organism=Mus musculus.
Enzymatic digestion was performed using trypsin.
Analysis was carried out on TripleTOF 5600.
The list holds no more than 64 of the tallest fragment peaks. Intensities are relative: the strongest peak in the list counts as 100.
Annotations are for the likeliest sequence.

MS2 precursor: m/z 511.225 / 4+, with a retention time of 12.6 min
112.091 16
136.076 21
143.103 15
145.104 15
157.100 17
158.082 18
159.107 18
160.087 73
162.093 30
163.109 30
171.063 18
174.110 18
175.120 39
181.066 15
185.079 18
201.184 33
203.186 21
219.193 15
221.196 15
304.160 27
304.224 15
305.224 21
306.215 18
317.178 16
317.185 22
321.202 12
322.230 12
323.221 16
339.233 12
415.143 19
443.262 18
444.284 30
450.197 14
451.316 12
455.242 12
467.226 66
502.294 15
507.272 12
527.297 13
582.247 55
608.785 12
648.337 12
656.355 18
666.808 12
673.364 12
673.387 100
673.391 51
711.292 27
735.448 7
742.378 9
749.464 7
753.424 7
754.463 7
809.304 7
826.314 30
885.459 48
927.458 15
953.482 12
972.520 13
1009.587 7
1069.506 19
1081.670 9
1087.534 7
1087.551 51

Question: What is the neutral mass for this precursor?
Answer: 2040.871 Da, where the mass equals 4 times (m/z − 1.00728).

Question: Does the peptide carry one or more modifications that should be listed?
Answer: Yes, specifically an iTRAQ 8-plex tag on the N-terminus.

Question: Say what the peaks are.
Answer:
mz,ion
136.076,Imm-Y
175.120,y1
304.160,y2
415.143,int. DPDS
450.197,y3-NH3
467.226,y3
582.247,y4
608.785,b8^2+
656.355,b3-NH3
673.391,b3
711.292,y5
753.424,b4-NH3
809.304,y6-NH3
826.314,y6
885.459,b5
972.520,b6
1069.506,b7-H2O
1087.534,b7

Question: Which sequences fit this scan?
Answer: (itraq8)-RPDPDSDEDEDYER (confident)

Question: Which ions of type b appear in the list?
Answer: b3, b5, b6, b7 and b8.

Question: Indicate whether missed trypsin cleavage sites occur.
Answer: Missed cleavages: none.

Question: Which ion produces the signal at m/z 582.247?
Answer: The ion y4 gives the peak at m/z 582.247; it corresponds to the last 4 residues (DYER), charge 1+.

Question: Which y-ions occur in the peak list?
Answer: y1, y2, y3, y4, y5 and y6.